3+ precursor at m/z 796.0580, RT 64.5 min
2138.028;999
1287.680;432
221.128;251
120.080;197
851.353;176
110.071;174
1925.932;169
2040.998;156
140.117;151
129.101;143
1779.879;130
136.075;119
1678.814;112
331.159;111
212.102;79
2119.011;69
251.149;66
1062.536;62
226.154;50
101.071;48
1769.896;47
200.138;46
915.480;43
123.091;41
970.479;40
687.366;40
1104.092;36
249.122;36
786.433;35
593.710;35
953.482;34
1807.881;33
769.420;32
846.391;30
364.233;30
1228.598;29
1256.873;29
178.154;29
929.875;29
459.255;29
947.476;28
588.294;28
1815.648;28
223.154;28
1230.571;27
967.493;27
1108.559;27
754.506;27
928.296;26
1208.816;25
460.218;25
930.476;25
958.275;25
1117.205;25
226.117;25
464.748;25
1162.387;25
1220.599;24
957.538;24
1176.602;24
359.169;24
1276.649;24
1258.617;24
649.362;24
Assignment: TFPNFTFEDPKFEVVEKPQS - almost certain
Mods: none | Calculated mass: 2385.1529 Da | Source protein: ATP synthase peripheral stalk subunit F6, mitochondrial (ATP5PF, P02721) | Residues: 89-108 | Taxon: Bos taurus | Precursor neutral mass: 2385.152 Da
Peak labels:
2138.028;999 y18
1287.680;432 y11
221.128;251 a2
120.080;197 imm(F)
851.353;176 unassigned
110.071;174 unassigned
1925.932;169 unassigned
2040.998;156 y17
140.117;151 unassigned
129.101;143 unassigned
1779.879;130 y15
136.075;119 unassigned
1678.814;112 y14
331.159;111 y3
212.102;79 int. PN
2119.011;69 unassigned
251.149;66 unassigned
1062.536;62 y9
226.154;50 int. PK
101.071;48 imm(Q)
1769.896;47 unassigned
200.138;46 unassigned
915.480;43 y8
123.091;41 unassigned
970.479;40 unassigned
687.366;40 y6
1104.092;36 unassigned
249.122;36 b2
786.433;35 y7
593.710;35 unassigned
953.482;34 unassigned
1807.881;33 unassigned
769.420;32 y7-NH3
846.391;30 unassigned
364.233;30 unassigned
1228.598;29 unassigned
1256.873;29 unassigned
178.154;29 unassigned
929.875;29 unassigned
459.255;29 y4
947.476;28 unassigned
588.294;28 y5
1815.648;28 unassigned
223.154;28 unassigned
1230.571;27 unassigned
967.493;27 unassigned
1108.559;27 unassigned
754.506;27 unassigned
928.296;26 unassigned
1208.816;25 unassigned
460.218;25 b4
930.476;25 unassigned
958.275;25 unassigned
1117.205;25 unassigned
226.117;25 int. PQ
464.748;25 unassigned
1162.387;25 unassigned
1220.599;24 unassigned
957.538;24 unassigned
1176.602;24 unassigned
359.169;24 int. FPN
1276.649;24 unassigned
1258.617;24 unassigned
649.362;24 unassigned

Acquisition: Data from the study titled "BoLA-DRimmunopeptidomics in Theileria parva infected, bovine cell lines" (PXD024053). Species sampled: Bos taurus. The peptides were not produced by a protease digestion step.